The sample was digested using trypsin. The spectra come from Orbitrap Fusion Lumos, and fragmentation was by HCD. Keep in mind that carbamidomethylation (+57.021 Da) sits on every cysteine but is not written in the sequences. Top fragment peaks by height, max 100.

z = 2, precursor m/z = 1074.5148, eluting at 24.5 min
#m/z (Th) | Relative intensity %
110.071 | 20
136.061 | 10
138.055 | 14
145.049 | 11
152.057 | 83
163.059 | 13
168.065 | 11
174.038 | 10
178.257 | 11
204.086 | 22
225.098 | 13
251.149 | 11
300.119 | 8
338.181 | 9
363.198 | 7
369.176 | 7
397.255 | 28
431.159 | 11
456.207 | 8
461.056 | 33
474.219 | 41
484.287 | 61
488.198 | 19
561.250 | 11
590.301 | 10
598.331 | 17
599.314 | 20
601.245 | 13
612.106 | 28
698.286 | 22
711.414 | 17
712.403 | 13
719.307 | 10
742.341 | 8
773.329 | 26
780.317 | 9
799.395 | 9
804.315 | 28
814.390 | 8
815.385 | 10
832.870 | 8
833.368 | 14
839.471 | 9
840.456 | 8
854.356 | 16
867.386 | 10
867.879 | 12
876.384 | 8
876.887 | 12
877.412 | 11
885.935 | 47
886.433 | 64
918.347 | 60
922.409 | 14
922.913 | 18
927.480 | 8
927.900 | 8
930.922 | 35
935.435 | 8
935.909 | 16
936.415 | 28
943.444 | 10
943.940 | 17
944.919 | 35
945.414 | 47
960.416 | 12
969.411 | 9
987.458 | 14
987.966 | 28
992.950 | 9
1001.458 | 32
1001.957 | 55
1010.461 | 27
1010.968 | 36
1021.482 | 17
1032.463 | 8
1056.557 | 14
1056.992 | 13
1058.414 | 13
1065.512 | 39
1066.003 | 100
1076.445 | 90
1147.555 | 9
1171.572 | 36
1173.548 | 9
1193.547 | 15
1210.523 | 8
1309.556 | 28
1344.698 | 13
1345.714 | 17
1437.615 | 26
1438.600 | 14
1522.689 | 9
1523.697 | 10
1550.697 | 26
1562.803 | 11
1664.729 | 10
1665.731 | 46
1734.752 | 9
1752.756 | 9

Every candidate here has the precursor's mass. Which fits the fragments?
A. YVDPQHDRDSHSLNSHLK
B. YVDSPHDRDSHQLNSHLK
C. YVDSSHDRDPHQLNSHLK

Candidate C: YVDSSHDRDPHQLNSHLK. Matched fragment ions of the b and y series: 14 for A, 16 for B and 19 for C.

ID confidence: 0.99
Peak annotations: 1066.003 is prec-NH3²⁺; 886.433 is y15²⁺ iso1; 484.287 is y4; 1001.957 is b17²⁺ iso1; 945.414 is b16²⁺ iso1; 885.935 is y15²⁺; 1065.512 is prec-H2O²⁺; 1171.572 is y10-NH3; 944.919 is b16²⁺; 1001.458 is b17²⁺; 397.255 is y3; 1309.556 is b11; 936.415 is b16-NH3²⁺; 804.315 is b7; 1550.697 is b13; 1437.615 is b12; 110.071 is imm H; 598.331 is y5; 711.414 is y6; 943.940 is y16²⁺ iso1; 935.909 is b16-H2O²⁺; 833.368 is b14²⁺ iso1; 1056.557 is y9-NH3; 1058.414 is b9-NH3; 1344.698 is y11; 960.416 is b8; 876.887 is b15²⁺ iso1; 867.879 is b15-NH3²⁺; 877.412 is y15-NH3²⁺; 943.444 is y16²⁺; 1664.729 is b14; 719.307 is b12²⁺; 867.386 is b15-H2O²⁺; 590.301 is int. PHQLN; 839.471 is y7; 992.950 is b17-NH3²⁺; 338.181 is int. SHL; 1734.752 is b15-NH3; 832.870 is b14²⁺; 876.384 is b15²⁺